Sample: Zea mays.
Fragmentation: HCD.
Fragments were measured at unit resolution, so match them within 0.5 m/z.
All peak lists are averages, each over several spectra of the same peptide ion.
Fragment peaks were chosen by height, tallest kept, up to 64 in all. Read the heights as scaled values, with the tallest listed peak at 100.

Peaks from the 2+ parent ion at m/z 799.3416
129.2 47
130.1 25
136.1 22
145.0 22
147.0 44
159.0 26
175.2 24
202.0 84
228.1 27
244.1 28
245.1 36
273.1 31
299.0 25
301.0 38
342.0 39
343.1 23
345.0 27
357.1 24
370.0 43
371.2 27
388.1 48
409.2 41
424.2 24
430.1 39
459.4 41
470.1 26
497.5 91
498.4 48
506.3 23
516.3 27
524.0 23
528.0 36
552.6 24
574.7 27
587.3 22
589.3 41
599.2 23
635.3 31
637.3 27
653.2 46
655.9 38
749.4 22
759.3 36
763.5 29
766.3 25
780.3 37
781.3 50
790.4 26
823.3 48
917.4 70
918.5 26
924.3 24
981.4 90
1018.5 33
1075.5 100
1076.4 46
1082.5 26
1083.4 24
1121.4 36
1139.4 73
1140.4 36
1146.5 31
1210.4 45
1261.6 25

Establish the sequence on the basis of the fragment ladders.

Precursor: m/z 799.3416; charge: 2+; neutral mass: 1596.669 Da.

The y ladder begins at 19.018 (water plus a proton) and is read from the C-terminus:
y1 175.2: +156.2 = R
y? 409.2: +234.0 = an open gap
y? 653.2: +244.0 = a gap that fits D + E, or F + P, or L/I + M, or M(+15.99) + P (order open)
y? 766.3: +113.1 = L/I
y? 823.3: +57.0 = G
y? 924.3: +101.0 = T
y? 981.4: +57.1 = G
y? 1082.5: +101.1 = T
y? 1139.4: +56.9 = G
y? 1210.4: +71.0 = A
Gap between the last y ion and the whole peptide (MH+): 387.3 = an open gap

The b series goes from the N-terminus, and its starting value is a proton (1.007):
b2 145.0: +144.0 = a gap that fits G + S (order open)
b3 202.0: +57.0 = G
b4 273.1: +71.1 = A
b5 388.1: +115.0 = D
b? 516.3: +128.2 = a gap that fits K/Q, or A + G (order open)

Reading, N- to C-terminus: (144.0 Da)GADAGTGTGL(244.0 Da)(234.0 Da)R (unresolved stretches are given as masses). Mass does not tell L from I, so L stands for either.

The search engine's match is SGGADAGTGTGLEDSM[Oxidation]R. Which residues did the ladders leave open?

The gap of 144.0 is SG, calculated 144.053.
The gap of 244.0 is ED, calculated 244.070.
The gap of 234.0 is SM[Oxidation], calculated 234.067.
The peptide's calculated mass is 1596.669 Da.

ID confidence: near certain, 99%
Peak annotations: b(2) (145.0) | y(1) (175.2) | b(3) (202.0) | a(4) (245.1) | b(4) (273.1) | b(5)-H2O (370.0) | b(5) (388.1) | y(3) (409.2) | b(7) (516.3) | b(8)-H2O (599.2) | y(5) (653.2) | y(6) (766.3) | precursor-H2O^2+ (790.4) | y(7) (823.3) | y(8) (924.3) | y(9) (981.4) | y(10) (1082.5) | y(11) (1139.4) | y(11) 13C (1140.4) | y(12) (1210.4)